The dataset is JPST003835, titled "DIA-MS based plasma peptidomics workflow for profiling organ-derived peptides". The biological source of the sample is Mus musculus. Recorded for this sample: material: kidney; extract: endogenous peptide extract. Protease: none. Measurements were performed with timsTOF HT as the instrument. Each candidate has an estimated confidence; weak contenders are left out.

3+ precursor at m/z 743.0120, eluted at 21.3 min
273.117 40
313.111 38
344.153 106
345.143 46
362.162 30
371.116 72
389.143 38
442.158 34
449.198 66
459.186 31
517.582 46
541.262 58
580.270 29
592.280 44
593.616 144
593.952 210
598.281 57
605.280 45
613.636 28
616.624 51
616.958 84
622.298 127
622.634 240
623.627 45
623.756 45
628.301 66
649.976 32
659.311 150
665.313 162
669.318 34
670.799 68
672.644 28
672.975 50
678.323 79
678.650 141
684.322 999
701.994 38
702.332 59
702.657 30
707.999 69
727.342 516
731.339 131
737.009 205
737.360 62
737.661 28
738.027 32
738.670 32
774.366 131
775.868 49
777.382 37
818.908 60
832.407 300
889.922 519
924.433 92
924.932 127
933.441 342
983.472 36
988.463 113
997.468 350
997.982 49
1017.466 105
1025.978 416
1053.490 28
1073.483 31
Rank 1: VEPRTEDSSAHMLPLDSQGAS
Match confidence: 90%
Close rivals: n/a
Mods: none; Chemical formula: C91H147N27O36S; Precursor mass error: -3.6 ppm; Explained intensity: 50%; Bonds covered: 9 of 20; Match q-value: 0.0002; Taxon: Mus musculus; Order not fixed by the main ion series: V1-H11, A20-S21
Annotation: 362.162 (y_4), 449.198 (y_5 +S), 774.366 (y_8 +PLD), 605.280 (b_11++), 670.799 (b_12++ +M), 727.342 (b_13++ +L), 775.868 (b_14++ +P), 832.407 (b_15++ +L), 889.922 (b_16++ +D), 933.441 (b_17++ +S), 997.468 (b_18++ +Q), 1025.978 (b_19++ +G), 344.153 (y_4-H2O), 345.143 (y_4-NH3), 924.433 (b_17-H2O++), 924.932 (b_17-NH3++), 988.463 (b_18-H2O++), 1017.466 (b_19-NH3++), 737.009 (prec-H2O+++), 273.117 (internal-SQG), 541.262 (internal-PLDSQ), 598.281 (internal-PLDSQG)